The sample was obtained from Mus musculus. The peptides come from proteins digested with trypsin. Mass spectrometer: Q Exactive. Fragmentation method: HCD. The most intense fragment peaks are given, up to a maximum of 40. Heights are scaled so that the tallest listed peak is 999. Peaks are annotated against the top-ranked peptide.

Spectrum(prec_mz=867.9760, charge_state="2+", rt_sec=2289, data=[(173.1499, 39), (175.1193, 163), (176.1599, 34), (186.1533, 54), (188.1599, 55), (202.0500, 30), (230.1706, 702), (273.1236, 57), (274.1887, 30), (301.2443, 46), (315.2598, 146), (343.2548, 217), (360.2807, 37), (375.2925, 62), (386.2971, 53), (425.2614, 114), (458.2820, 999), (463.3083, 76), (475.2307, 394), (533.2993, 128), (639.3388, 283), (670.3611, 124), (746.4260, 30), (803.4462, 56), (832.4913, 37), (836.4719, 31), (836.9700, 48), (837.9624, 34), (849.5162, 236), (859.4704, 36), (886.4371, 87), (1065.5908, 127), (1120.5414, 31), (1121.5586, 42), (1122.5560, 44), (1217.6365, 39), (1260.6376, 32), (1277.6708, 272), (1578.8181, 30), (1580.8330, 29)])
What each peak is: y1 = 175.12 | tag ion = 230.17 | y2 = 274.19 | a1 = 315.26 | b1 = 343.25 | b2 = 458.28 | y3-NH3 = 475.23 | y6 2+ = 533.30 | y8 2+ = 639.34 | b4 = 670.36 | y4-NH3 = 832.49 | y4 = 849.52 | precursor-NH3 2+ = 859.47 | b6 = 886.44 | y6 = 1065.59 | y8-NH3 = 1260.64 | y8 = 1277.67
Plausible peptides:
#1 (+229.16)-LDPDTDK(+229.16)W(+31.99)VR - probable, 90%
PTMs: a TMT 6/10/11-plex tag on the N-terminus, a TMT 6/10/11-plex tag on K7 and dioxidation on W8 | Elemental formula: C71[13C]8H125N17[15N]2O24 | Calculated monoisotopic mass: 1733.9354 Da | Precursor mass error: +1.2 ppm | Intensity explained: 79% | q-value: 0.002 | Organism: Mus musculus | Observed mass: 1733.937 Da